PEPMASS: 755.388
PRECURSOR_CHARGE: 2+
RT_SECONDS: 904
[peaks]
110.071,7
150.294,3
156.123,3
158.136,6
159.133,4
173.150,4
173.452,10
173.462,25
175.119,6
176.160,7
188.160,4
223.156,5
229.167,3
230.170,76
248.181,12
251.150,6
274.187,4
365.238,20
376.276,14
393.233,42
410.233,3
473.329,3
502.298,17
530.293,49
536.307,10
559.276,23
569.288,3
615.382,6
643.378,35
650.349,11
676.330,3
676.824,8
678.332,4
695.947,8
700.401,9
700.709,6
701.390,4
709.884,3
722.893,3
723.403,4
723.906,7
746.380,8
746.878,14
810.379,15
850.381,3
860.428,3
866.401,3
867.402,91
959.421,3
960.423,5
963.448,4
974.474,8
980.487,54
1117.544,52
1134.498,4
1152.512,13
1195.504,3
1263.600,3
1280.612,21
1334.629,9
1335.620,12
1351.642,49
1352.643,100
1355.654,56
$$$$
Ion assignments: y1 at 376.276; y2 at 536.307; y3 at 650.349; y4 at 810.379; y5 at 867.402; y6 at 980.487; y7 at 1117.544; y7^2+ at 559.276; b1 at 393.233; b2 at 530.293; b3 at 643.378; b4 at 700.401; b5 at 860.428; b6 at 974.474; b7 at 1134.498; y5-NH3 at 850.381; a1 at 365.238; a2 at 502.298; a3 at 615.382; p-H2O^2+ at 746.380; p-NH3^2+ at 746.878; internal HL-CO at 223.156; internal HL at 251.150; H immonium at 110.071; cleaved tag at 230.170
Candidate: (+229.16)-YHLGC(+57.02)NC(+57.02)K(+229.16), almost certain
Backbone bonds with an ion: 7 of 7 | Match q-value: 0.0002 | Source protein: Metalloproteinase inhibitor 3 (TIMP3, P35625) | Taxon: Homo sapiens | Neutral mass: 1508.761 Da

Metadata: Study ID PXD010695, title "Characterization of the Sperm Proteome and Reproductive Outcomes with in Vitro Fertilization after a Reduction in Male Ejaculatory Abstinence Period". The specimen is from Homo sapiens. Experimental condition: material: sperm from semen; clinical group: normal. Enzyme: trypsin. Spectra were acquired by HCD fragmentation; the instrument was Orbitrap Fusion.